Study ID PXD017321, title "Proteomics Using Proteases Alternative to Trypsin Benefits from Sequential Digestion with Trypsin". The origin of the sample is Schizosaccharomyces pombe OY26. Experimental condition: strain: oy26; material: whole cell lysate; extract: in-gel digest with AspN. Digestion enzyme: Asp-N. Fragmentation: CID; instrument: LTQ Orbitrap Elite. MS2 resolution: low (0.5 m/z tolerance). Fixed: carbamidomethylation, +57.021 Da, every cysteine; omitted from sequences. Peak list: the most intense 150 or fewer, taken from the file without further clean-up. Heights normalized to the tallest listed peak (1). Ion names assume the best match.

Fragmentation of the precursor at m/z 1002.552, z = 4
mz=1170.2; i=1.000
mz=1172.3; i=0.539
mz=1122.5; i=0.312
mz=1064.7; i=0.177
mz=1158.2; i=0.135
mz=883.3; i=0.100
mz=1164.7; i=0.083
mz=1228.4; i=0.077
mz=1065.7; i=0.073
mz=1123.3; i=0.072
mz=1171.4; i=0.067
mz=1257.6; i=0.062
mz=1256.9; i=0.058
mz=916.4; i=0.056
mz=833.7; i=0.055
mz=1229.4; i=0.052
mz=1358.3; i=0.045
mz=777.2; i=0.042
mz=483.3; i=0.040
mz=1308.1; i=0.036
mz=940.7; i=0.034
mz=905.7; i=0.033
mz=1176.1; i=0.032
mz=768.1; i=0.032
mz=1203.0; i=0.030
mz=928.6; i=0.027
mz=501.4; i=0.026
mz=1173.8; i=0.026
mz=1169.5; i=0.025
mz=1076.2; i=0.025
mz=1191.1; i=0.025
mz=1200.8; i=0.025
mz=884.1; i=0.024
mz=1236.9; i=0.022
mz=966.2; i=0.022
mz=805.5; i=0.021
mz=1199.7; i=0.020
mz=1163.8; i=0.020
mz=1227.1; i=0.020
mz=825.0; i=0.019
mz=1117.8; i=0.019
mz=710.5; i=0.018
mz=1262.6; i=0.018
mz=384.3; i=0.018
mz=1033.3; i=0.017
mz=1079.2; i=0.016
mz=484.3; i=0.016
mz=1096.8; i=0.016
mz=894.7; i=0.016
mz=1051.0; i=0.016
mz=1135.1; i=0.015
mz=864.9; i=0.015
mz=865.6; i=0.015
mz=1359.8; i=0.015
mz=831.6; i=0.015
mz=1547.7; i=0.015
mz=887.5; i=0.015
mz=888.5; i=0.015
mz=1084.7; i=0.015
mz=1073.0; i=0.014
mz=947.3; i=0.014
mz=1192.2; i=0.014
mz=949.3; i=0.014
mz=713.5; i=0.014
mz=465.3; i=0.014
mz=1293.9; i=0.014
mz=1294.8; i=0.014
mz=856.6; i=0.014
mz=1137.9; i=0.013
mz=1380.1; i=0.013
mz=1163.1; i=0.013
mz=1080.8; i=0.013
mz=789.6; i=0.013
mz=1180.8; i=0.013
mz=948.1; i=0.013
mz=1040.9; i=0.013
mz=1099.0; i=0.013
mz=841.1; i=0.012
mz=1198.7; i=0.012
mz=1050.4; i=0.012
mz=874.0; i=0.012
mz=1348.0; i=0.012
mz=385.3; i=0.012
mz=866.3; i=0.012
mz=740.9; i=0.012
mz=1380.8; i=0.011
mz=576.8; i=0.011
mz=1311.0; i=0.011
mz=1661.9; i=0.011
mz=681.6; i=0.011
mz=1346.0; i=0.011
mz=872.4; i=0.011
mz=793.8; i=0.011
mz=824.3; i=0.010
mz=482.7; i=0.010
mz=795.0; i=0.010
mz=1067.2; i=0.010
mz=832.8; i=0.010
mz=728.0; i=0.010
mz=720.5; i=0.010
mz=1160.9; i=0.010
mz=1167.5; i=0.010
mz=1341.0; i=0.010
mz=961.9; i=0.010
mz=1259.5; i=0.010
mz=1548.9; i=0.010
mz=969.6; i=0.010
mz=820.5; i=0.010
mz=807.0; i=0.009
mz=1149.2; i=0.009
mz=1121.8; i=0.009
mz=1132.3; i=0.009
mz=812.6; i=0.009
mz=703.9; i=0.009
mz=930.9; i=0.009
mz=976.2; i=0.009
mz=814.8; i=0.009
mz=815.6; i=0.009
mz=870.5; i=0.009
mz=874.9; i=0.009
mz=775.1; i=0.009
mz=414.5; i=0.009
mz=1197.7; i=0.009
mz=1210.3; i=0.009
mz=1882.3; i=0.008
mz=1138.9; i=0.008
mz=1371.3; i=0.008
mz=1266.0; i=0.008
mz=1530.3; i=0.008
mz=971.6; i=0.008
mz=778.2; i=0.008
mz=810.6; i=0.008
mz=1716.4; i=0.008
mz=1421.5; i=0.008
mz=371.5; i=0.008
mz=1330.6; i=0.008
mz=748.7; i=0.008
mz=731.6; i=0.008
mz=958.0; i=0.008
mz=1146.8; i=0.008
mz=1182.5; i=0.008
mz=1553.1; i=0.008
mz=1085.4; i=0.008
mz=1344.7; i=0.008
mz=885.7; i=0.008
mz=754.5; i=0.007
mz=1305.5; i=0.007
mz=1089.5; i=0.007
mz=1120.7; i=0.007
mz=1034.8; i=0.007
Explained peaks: 1064.7 = y21^2, 1122.5 = y22^2 +D, 1228.4 = y24^2 +IV, 1256.9 = y25^2 +G, 905.7 = y27^3 +TT, 1076.2 = y31^3, 1170.2 = y34^3 +PAI, 501.4 = b5, 777.2 = b15^2, 833.7 = b16^2 +I, 940.7 = b18^2 +VD, 483.3 = b5-H2O, 1200.8 = b24-H2O^2, 883.3 = b17^2 or a9, 484.3 = b5-H2O isotope
Ranking:
1) DANTVPAIERILTTGIVDPISAVASAALVSAYHLYPVAK - 0.90
Modified residues: none
Molecular formula: C182H296N46O55
Monoisotopic mass: 4006.1779 Da
Bond coverage: 8 of 38
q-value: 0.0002
Protein's organism: Schizosaccharomyces pombe
Measured neutral mass: 4006.179 Da